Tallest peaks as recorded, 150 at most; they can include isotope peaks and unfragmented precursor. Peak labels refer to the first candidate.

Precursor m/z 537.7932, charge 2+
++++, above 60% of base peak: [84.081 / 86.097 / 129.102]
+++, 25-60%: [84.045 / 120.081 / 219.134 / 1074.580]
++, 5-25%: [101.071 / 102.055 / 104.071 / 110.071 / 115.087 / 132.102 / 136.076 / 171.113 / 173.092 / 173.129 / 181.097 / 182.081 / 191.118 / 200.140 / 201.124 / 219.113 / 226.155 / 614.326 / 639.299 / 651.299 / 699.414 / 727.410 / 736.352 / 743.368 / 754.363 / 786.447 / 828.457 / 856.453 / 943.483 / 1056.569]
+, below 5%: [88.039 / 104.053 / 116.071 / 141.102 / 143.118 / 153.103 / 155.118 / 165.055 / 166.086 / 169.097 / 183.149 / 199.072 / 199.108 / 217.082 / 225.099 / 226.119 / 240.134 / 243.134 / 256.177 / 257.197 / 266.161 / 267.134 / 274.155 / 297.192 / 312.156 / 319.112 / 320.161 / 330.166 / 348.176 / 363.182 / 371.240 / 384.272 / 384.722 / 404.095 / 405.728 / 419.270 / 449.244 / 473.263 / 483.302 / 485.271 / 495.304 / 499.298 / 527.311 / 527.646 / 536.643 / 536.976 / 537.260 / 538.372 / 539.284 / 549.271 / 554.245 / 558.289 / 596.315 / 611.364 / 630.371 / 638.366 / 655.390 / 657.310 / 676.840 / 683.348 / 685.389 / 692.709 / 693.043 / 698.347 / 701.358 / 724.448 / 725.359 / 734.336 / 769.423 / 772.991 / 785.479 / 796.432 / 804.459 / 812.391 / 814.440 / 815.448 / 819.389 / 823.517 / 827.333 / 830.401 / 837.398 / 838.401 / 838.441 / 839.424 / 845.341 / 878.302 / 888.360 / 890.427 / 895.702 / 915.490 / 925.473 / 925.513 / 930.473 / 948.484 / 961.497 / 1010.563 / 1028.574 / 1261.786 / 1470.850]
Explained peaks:
132.102,y1
219.134,y2
348.176,y3
256.177,b2
384.272,b3
499.298,b4
614.326,b5
727.410,b6
856.453,b7
943.483,b8
201.124,y2-H2O
330.166,y3-H2O
596.315,b5-H2O
838.441,b7-H2O
839.424,b7-NH3
925.473,b8-H2O
699.414,a6
828.457,a7
915.490,a8
1074.580,precursor
84.045,Imm-E-H2O
84.081,Imm-K-NH3
86.097,Imm-L/I
88.039,Imm-D
102.055,Imm-E
Peptide call: RVKDDIESL
Assignment confidence: 0.99
Runners-up: none close
Modifications: none
Molecular formula: C45H79N13O17
Explained intensity: 46%
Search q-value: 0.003
From protein: Cytoplasmic dynein 1 heavy chain 1 (DYNC1H1, Q14204)
Position in protein: 611-619
Species: Homo sapiens
Precursor neutral mass: 1073.572 Da
Residues whose order the peaks leave open: R1-V2

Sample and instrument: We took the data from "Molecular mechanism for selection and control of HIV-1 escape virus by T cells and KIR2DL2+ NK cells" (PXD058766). The study covers Homo sapiens and Human immunodeficiency virus 1. Recorded for this sample: strain: CD4.221-C*12:02; material: B lymphoblastoid cells; treatment: HIV-1 NL4-3 PolV472A infection; genotype: virus Pol V472A mutant; time: 3 days post infection; extract: HLA class I peptides (W6/32 immunoprecipitation); fraction: even fraction pool. No protease step here; the peptides were measured undigested. Instrument = Q Exactive HF.